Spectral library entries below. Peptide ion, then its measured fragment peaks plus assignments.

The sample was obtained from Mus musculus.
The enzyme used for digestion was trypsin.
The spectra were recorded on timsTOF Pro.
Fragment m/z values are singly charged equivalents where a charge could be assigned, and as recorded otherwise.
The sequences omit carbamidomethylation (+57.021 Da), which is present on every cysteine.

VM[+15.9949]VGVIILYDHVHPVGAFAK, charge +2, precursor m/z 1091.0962
403.201 1 b4
502.267 2 b5
615.353 2 b6
689.397 5 y7
728.434 2 b7
826.449 2 y8
841.520 2 b8
1062.584 1 y10
1340.662 1 y12
1836.010 2 y17
1935.077 1 y18
2090.180 1
2117.181 16
2164.187 1
2181.180 100 parent
How sure: confident

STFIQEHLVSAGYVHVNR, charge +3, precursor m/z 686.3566
318.142 16 b3-H2O
388.229 11 y3
449.237 6 b4
479.253 4
508.250 9 internal-IQEH
525.288 36 y4
589.309 4
623.997 13
624.355 20 y5
651.676 4
720.402 4
721.404 4
768.398 8
787.417 15 y6
827.405 5 y7-NH3
844.438 24 y7
915.480 10 y8
957.486 5
1002.510 24 y9
1055.543 4 b9
1082.548 6
1101.575 13 y10
1124.568 6 b10-H2O
1195.612 8 b11-H2O
1214.658 10 y11
1241.638 8
1245.313 8
1270.640 4 b12
1351.715 29 y12
1371.582 4
1462.748 4 y13-H2O
1480.761 9 y13
1591.795 23 y14-NH3
1608.818 34 y14
1721.905 44 y15
1868.979 37 y16
1970.021 11 y17
2021.033 5
2039.043 12
2057.047 100 parent
How sure: confident

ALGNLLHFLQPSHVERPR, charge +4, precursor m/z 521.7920
285.133 5 internal-HF
428.268 5 y3
434.212 4
458.308 16
472.246 4
553.794 4
564.325 7
595.367 17
649.414 4
656.384 6 y5
666.696 5
677.412 15
724.408 11
776.413 4 y6-NH3
812.475 7
887.470 4
941.520 5 y16-H2O++
977.529 27 y8
1071.532 4
1087.557 6
1108.597 4
1218.664 26 y10
1227.293 5
1365.734 58 y11
1460.778 6
1485.775 10 y12-NH3
1502.793 100 y12
1562.982 4
1563.879 27
1615.881 27 y13
1626.864 9
1728.969 10 y14
1809.939 6
1843.007 10 y15
1853.971 4
1864.987 4
1884.006 12
1900.027 84 y16
1979.696 4
2013.107 18 y17
How sure: confident

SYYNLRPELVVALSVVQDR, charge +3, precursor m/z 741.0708
223.106 3 a2
340.183 3
386.185 2
418.205 6 y3
439.253 2 internal-PELV
517.272 30 y4
616.339 16 y5
685.360 2 y6-H2O
686.346 3 y6-NH3
703.372 68 y6
723.419 2
731.879 2
797.392 8 b6
816.455 33 y7
887.492 40 y8
907.831 2
952.429 2
988.569 3
1023.490 7 b8
1105.580 2
1108.576 4 a9
1113.484 3
1136.570 25 b9
1149.606 2
1207.642 12 a10
1208.680 2
1218.626 3
1235.638 42 b10
1334.706 14 b11
1452.802 2
1463.793 5
1480.824 100
1485.821 7
1808.024 7 y16
1960.025 2
1971.100 41 y17
2010.005 3
2108.604 3
2383.295 2
2717.462 8
How sure: confident